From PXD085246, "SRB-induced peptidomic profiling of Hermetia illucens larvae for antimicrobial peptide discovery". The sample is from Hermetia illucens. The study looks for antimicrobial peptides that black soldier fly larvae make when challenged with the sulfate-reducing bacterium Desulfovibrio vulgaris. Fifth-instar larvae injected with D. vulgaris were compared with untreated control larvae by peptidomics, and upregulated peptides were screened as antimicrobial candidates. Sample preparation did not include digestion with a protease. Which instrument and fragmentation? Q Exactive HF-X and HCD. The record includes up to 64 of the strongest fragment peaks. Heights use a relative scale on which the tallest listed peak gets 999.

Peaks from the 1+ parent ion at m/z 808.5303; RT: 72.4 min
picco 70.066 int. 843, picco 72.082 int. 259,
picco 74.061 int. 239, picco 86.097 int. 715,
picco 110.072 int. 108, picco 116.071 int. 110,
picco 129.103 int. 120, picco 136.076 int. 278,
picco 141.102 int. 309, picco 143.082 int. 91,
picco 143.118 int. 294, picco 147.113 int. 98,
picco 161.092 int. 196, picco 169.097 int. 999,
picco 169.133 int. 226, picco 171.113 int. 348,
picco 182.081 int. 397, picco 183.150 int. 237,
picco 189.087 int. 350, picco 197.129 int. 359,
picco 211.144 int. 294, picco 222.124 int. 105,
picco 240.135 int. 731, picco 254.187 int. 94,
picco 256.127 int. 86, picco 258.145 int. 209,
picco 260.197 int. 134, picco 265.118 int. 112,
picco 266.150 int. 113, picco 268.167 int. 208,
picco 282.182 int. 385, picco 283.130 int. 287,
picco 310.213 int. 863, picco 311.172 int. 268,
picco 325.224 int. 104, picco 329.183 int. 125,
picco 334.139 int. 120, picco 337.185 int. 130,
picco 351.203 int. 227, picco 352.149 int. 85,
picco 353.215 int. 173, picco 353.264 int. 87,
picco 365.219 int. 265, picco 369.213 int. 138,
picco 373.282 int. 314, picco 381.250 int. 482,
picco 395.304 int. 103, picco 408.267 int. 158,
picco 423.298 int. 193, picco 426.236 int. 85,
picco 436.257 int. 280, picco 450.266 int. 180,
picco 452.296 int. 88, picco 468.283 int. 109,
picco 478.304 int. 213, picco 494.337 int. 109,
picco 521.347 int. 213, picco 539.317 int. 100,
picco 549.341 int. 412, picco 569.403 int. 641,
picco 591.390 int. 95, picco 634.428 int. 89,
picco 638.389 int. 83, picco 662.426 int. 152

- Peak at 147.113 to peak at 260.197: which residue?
  Taking the difference yields 113.084, in agreement with leucine or isoleucine (L/I), residue mass 113.084.

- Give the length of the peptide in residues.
  8 residues in total.

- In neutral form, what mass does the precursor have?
  With 1.00728 as the proton mass, (m/z − 1.00728) × 1 = 807.523 Da.

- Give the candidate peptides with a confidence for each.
  APAPVLLK
Estimated probability: 99%

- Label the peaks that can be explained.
  169.10 [b2] | 310.21 [internal PVL] | 70.07 [P immonium] | 240.14 [b3] | 86.10 [L/I immonium] | 569.40 [y5] | 381.25 [internal APVL] | 549.34 [b6] | 373.28 [y3] | 141.10 [a2] | 436.26 [b5] | 365.22 [internal PAPV] | 72.08 [V immonium] | 478.30 [internal PAPVL] | 521.35 [a6] | 268.17 [internal APV] | 423.30 [internal PVLL] | 662.43 [b7] | 260.20 [y2] | 337.19 [b4] | 129.10 [y1-H2O] | 266.15 [internal PAP] | 147.11 [y1] | 591.39 [internal PAPVLL] | 634.43 [a7]
Probably mixed in: AVSAPIVASVAPAISTY [z=2] - 171.11 [b2] | 182.08 [y1] | 258.15 [b3] | 283.13 [y2] | 329.18 [b4] | 426.24 [b5] | 539.32 [b6] | 638.39 [b7]